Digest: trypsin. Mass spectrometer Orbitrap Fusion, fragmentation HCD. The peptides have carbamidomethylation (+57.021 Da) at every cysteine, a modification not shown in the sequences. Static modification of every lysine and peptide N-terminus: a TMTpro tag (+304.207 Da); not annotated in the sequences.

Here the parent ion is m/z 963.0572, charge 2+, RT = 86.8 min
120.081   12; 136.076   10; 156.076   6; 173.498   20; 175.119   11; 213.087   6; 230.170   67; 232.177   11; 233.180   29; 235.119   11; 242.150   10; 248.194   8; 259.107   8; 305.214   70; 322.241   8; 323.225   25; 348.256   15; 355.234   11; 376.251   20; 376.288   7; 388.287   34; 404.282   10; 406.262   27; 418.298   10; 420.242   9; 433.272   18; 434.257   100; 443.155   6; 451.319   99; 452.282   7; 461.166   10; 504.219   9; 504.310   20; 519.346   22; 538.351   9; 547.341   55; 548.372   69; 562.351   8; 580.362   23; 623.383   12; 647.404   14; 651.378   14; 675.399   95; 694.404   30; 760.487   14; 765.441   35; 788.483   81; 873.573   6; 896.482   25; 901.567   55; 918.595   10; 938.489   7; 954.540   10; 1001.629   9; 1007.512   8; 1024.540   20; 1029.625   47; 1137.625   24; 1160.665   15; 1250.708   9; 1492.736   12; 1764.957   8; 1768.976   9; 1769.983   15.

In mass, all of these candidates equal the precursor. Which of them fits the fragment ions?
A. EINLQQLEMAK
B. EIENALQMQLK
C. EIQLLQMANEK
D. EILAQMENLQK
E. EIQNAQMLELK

Choice C, EIQLLQMANEK.

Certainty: very high
Peak labels: 451.319: y1; 580.362: y2; 694.404: y3; 765.441: y4; 896.482: y5; 1024.540: y6; 1137.625: y7; 1250.708: y8; 434.257: b1; 547.341: b2; 675.399: b3; 788.483: b4; 901.567: b5; 1029.625: b6; 1160.665: b7; 562.351: y2-H2O; 1007.512: y6-NH3; 406.262: a1; 519.346: a2; 647.404: a3; 760.487: a4; 873.573: a5; 1001.629: a6; 954.540: precursor-NH3²⁺; 242.150: internal IQ; 355.234: internal IQL; 305.214: cleaved tag